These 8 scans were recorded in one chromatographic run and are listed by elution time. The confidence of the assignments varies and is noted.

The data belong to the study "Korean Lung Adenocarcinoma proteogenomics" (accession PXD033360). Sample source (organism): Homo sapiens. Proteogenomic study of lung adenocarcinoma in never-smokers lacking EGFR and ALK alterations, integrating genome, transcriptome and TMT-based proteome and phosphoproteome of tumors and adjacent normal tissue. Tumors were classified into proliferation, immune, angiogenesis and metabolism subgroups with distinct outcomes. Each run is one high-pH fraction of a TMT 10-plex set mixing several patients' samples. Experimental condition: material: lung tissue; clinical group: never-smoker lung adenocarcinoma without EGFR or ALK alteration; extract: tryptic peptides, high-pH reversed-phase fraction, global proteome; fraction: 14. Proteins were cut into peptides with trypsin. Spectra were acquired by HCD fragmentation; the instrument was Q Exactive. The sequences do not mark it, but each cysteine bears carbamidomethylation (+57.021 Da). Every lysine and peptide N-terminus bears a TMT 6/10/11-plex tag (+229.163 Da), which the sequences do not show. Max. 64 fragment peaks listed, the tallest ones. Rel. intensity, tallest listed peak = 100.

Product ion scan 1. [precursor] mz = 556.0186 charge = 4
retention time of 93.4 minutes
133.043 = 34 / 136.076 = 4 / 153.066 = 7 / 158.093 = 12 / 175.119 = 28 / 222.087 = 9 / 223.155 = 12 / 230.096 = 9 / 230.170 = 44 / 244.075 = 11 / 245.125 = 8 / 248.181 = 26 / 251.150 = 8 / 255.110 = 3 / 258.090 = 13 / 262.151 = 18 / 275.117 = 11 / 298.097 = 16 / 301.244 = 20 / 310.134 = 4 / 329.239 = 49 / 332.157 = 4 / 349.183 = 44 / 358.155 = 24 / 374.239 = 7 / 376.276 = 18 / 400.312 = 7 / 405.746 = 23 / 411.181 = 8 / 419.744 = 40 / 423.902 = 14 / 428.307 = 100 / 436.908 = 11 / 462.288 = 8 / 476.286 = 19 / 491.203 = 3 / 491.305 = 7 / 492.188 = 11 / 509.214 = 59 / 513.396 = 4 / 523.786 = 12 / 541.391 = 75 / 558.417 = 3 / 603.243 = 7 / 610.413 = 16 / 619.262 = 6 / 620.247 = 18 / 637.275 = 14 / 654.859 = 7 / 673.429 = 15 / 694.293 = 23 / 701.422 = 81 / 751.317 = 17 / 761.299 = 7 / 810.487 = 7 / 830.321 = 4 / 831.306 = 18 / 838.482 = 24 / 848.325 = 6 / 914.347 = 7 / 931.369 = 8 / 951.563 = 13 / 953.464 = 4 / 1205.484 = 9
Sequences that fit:
1. VVICHLPCM[+15.9949]NGGQCSSR at M+1 (likely)
2. VVICHLP[+15.9949]CMNGGQCSSR at M+1 (unlikely)
The doubt is over which residue is modified.
Source protein: Latent-transforming growth factor beta-binding protein 1 (LTBP1, Q14766)
What each peak is, assuming the first:
y1 175.119
y2 262.151
y3 349.183
y4 509.214
y4++ 255.110
y5 637.275
y6 694.293
y7 751.317
b1 329.239
b2 428.307
b3 541.391
b4 701.422
b5 838.482
b5++ 419.744
b6 951.563
b6++ 476.286
y1-NH3 158.093
y2-NH3 245.125
y3-NH3 332.157
y4-H2O 491.203
y4-NH3 492.188
y5-H2O 619.262
y5-NH3 620.247
y5-H2O++ 310.134
y8-NH3 848.325
y11-CH4SO 1205.484
a1 301.244
a2 400.312
a3 513.396
a4 673.429
a5 810.487
int HL-CO 223.155
int PC-CO 230.096
int HL 251.150
int PC 258.090
int CH 298.097
int ICH 411.181
immonium C(cam) 133.043
tag ion 230.170

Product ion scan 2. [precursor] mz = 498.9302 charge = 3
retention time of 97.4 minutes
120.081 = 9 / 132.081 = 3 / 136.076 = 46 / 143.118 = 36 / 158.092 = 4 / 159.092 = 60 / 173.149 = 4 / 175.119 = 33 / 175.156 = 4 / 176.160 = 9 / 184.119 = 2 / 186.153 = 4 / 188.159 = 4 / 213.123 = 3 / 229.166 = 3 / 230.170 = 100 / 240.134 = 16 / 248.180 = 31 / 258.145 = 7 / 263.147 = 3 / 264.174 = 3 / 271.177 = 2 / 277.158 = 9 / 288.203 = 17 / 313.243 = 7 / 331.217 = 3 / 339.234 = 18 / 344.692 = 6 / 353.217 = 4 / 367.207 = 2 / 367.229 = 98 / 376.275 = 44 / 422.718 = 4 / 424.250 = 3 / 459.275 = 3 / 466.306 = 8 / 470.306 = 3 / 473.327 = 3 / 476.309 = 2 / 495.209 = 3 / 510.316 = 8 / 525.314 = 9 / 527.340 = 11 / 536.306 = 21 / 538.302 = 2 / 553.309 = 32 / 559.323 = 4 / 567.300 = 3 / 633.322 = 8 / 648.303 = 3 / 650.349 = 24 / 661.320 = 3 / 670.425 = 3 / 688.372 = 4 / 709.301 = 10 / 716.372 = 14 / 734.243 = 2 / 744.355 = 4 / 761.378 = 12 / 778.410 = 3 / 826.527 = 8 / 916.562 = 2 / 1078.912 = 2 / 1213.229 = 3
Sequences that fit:
1. HWYQNCK at M+1 (confident)
Modified residues: only the fixed ones | Source protein: 2'-5'-oligoadenylate synthase 1 (OAS1, P00973)
What each peak is:
y1 376.275
y2 536.306
y3 650.349
y4 778.410
b1 367.229
b1++ 184.119
b2 553.309
b2++ 277.158
b3 716.372
b4++ 422.718
y3-NH3 633.322
y4-NH3 761.378
a1 339.234
a2 525.314
a3 688.372
immonium Y 136.076
immonium W 159.092
tag ion 230.170

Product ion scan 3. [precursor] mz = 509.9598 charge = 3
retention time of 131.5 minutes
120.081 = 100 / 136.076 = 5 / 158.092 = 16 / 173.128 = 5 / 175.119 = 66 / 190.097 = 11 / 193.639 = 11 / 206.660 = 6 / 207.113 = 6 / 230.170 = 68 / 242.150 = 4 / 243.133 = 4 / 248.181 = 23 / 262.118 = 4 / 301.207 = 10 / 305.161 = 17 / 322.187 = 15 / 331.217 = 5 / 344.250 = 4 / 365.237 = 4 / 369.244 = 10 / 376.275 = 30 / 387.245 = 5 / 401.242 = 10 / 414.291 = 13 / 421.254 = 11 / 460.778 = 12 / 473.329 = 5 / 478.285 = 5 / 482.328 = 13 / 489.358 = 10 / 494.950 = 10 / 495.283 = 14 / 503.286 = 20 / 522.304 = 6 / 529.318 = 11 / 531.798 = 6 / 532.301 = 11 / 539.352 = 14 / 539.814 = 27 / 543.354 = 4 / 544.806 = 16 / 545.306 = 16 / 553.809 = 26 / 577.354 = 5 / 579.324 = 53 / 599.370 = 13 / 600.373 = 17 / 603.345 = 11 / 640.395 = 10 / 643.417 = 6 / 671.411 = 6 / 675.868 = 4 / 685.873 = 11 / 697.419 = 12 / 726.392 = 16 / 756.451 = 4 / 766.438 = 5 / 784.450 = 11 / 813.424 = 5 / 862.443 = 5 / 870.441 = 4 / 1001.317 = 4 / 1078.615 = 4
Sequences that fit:
1. RIGTGSFGTVFR at M+1 (confident)
Modified residues: only the fixed ones | Source protein: Serine/threonine-protein kinase A-Raf (ARAF, P10398)
What each peak is:
y1 175.119
y2 322.187
y3 421.254
y4 522.304
y5 579.324
y6 726.392
y7 813.424
y8 870.441
b1++ 193.639
b6++ 401.242
b8++ 503.286
b9++ 553.809
b10++ 603.345
y1-NH3 158.092
y2-NH3 305.161
b2-NH3 482.328
b3-NH3 539.352
b4-NH3 640.395
b5-NH3 697.419
b6-NH3 784.450
b9-H2O++ 544.806
immonium F 120.081
tag ion 230.170
b9-H2O++ isotope 545.306

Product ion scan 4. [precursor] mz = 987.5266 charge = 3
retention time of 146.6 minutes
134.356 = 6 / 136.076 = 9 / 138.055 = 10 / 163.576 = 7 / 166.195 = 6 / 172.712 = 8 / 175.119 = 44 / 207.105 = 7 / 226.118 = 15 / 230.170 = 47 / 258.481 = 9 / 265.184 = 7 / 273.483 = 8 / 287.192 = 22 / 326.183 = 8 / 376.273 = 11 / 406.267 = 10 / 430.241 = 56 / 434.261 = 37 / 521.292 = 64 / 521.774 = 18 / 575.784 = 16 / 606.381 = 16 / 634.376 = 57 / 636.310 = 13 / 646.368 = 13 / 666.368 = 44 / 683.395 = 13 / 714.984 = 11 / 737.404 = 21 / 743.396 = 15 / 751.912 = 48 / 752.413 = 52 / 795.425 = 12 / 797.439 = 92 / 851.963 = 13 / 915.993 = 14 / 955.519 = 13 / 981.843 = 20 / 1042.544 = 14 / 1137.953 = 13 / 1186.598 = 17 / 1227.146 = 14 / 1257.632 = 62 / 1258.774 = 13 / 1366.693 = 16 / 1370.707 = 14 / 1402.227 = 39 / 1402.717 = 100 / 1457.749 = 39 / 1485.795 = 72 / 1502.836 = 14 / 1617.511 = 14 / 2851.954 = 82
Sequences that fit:
1. GFSLYTGSSGALSPGGPQAQIAPRPASR at M+1 (confident)
Modified residues: only the fixed ones | Source protein: EMILIN-1 (EMILIN1, Q9Y6C2)
What each peak is:
y1 175.119
y4 430.241
y6 683.395
y12++ 646.368
y15 1502.836
y15++ 751.912
y16++ 795.425
y17++ 851.963
y19++ 915.993
b1 287.192
b2 434.261
b3 521.292
b4 634.376
b5 797.439
b7 955.519
b8 1042.544
b10 1186.598
b11 1257.632
b12 1370.707
b13 1457.749
y6-NH3 666.368
y7-NH3 737.404
y15-NH3 1485.795
y15-NH3++ 743.396
a2 406.267
a4 606.381
int PQ 226.118
immonium Y 136.076
tag ion 230.170
y15++ isotope 752.413

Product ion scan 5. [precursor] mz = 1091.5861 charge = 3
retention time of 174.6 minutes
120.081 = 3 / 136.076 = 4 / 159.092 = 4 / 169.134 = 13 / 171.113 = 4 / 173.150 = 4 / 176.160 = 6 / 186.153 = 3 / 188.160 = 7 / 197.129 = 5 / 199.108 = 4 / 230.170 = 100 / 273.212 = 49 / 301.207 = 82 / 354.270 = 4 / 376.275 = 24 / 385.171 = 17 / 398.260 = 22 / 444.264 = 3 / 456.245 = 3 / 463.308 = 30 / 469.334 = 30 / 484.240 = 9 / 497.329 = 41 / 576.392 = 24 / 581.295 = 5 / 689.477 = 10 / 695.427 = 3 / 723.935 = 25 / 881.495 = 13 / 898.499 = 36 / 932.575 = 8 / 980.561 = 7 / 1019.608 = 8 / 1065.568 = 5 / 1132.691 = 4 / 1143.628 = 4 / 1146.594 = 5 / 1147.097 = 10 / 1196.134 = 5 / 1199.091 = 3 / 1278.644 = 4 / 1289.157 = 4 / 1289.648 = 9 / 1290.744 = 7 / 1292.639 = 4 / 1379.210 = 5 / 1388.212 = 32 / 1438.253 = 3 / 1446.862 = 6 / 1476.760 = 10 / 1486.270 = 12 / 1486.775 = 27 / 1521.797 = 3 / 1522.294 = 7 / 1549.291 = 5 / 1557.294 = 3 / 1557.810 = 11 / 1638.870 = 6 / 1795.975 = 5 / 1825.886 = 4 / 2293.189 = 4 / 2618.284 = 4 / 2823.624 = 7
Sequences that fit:
1. APVPTGEVYFADSFDRGTLSGWILSK at M+1 (confident)
Modified residues: only the fixed ones | Source protein: Calnexin (CANX, P27824)
What each peak is:
y1 376.275
y2 463.308
y3 576.392
y4 689.477
y6 932.575
y7 1019.608
y8 1132.691
y11 1446.862
y11++ 723.935
y14 1795.975
y14++ 898.499
y18++ 1146.594
y19++ 1196.134
y21++ 1289.157
y23++ 1388.212
y25++ 1486.270
b1 301.207
b2 398.260
b3 497.329
b5 695.427
b7 881.495
b8 980.561
b9 1143.628
b12 1476.760
b15 1825.886
b21++ 1199.091
y23-H2O++ 1379.210
a1 273.212
a3 469.334
int PV-CO 169.134
int PT-CO 171.113
int PV 197.129
int PT 199.108
int PTGE 385.171
int PTGEV 484.240
int PVPTGE 581.295
immonium F 120.081
immonium Y 136.076
immonium W 159.092
tag ion 230.170
y18++ isotope 1147.097
y21++ isotope 1289.648
y25++ isotope 1486.775

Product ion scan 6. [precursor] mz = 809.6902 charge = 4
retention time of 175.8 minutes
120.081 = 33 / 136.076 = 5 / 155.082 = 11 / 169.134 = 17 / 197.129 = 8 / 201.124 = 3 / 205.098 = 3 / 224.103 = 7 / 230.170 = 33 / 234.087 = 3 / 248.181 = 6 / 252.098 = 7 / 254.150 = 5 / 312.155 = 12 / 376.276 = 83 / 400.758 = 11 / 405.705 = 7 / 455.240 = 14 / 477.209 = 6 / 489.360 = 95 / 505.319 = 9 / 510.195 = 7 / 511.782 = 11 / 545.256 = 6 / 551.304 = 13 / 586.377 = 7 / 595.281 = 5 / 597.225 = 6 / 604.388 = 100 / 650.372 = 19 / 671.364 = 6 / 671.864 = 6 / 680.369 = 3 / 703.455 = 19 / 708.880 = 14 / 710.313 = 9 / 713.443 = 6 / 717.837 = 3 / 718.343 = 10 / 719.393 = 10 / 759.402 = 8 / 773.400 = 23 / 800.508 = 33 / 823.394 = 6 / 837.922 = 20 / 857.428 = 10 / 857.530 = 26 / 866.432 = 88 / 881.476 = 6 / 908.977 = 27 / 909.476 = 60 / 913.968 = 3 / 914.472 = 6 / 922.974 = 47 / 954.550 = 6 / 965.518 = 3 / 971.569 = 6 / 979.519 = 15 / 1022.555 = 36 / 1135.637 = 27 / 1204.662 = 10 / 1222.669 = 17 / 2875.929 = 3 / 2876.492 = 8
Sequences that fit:
1. SSFVCVLLSHGEEGIIFGTNGPVDLK at M+2 (confident)
Modified residues: only the fixed ones | Source protein: Caspase-3 (CASP3, P42574)
What each peak is:
y1 376.276
y2 489.360
y3 604.388
y4 703.455
y5 800.508
y5++ 400.758
y6 857.530
y7 971.569
y17+++ 671.364
b3 551.304
b4 650.372
b6 909.476
b7 1022.555
b8 1135.637
b9 1222.669
b10++ 680.369
b11++ 708.880
b12++ 773.400
b13++ 837.922
b14++ 866.432
b15++ 922.974
b16++ 979.519
y3-H2O 586.377
y7-NH3 954.550
b9-H2O 1204.662
b14-H2O++ 857.428
b15-H2O++ 913.968
a6 881.476
int GP 155.082
int PV-CO 169.134
int PV 197.129
int LS 201.124
int FG 205.098
int GPV 254.150
int PVD 312.155
immonium F 120.081
tag ion 230.170
b15-H2O++ isotope 914.472

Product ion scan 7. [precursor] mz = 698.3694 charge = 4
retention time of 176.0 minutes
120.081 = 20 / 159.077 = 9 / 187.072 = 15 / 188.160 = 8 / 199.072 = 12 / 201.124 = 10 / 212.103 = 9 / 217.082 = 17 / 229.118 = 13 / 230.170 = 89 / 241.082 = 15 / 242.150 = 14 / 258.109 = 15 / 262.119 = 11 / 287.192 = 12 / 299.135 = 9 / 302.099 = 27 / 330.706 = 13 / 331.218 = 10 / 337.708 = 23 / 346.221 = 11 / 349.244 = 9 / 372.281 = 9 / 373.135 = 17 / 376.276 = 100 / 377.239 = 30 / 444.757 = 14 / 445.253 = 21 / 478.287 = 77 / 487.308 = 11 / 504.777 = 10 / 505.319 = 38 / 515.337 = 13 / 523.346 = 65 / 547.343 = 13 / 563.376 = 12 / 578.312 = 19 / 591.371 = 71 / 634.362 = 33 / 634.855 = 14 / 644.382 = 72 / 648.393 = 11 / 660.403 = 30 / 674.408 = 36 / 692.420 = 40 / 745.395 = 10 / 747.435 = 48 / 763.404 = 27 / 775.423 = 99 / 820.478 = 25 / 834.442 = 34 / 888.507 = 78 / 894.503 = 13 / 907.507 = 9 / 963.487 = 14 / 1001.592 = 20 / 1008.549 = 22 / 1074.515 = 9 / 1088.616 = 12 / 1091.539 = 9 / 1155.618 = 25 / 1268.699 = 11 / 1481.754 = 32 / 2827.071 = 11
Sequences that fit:
1. FTLTQSEADADILFNFSHFK at M+1 (confident)
Modified residues: only the fixed ones | Source protein: Tubulin--tyrosine ligase-like protein 12 (TTLL12, Q14166)
What each peak is:
y1 376.276
y2 523.346
y3 660.403
y3++ 330.706
y4 747.435
y5 894.503
y6 1008.549
y6++ 504.777
y7 1155.618
y7++ 578.312
y8 1268.699
y8++ 634.855
b1 377.239
b2 478.287
b3 591.371
b4 692.420
b5 820.478
b6 907.507
y11-H2O++ 775.423
y17-NH3++ 1091.539
b4-H2O 674.408
a1 349.244
a3 563.376
int AD-CO 159.077
int AD 187.072
int SE-H2O 199.072
int DI-CO 201.124
int SE 217.082
int DI 229.118
int ADA 258.109
int FN 262.119
int DAD 302.099
int ADAD 373.135
immonium F 120.081
tag ion 230.170

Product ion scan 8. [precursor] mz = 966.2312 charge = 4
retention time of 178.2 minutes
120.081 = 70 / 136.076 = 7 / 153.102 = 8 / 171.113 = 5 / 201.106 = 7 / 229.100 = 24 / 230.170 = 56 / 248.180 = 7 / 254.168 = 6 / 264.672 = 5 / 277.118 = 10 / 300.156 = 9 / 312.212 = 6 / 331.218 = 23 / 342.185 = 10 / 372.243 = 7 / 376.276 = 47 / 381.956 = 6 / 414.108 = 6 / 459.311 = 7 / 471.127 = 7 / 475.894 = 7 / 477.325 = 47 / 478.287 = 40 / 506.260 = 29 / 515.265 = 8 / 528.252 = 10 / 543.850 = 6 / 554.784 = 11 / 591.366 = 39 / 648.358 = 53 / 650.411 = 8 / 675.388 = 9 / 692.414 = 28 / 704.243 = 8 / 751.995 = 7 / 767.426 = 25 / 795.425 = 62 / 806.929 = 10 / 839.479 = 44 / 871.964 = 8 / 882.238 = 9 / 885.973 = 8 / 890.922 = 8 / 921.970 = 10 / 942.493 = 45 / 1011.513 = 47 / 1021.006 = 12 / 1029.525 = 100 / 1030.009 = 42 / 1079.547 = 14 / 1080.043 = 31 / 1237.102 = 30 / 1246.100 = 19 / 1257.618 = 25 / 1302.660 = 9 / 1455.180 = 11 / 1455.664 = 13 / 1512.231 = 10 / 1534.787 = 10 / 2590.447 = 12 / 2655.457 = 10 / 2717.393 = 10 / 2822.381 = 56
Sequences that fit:
1. TFP[+15.9949]GFFSPMLGEFVSETESRGSESGIFTNTK at M+1 (confident)
Modified residues: oxidation on P3 | Source protein: Fibrinogen alpha chain (FGA, P02671)
What each peak is:
y1 376.276
y2 477.325
y3 591.366
y4 692.414
y5 839.479
y13++ 806.929
y15++ 921.970
y17++ 1030.009
y18++ 1079.547
y22++ 1302.660
b1 331.218
b2 478.287
b4 648.358
b5 795.425
b6 942.493
b7 1029.525
b9 1257.618
b25++ 1455.180
y2-H2O 459.311
y4-NH3 675.388
y17-H2O++ 1021.006
y21-H2O++ 1237.102
b7-H2O 1011.513
a5 767.426
int LG 171.113
int PM-CO 201.106
int PM 229.100
int EF 277.118
int LGE 300.156
int PML 342.185
int PMLGE 528.252
immonium F 120.081
tag ion 230.170
y18++ isotope 1080.043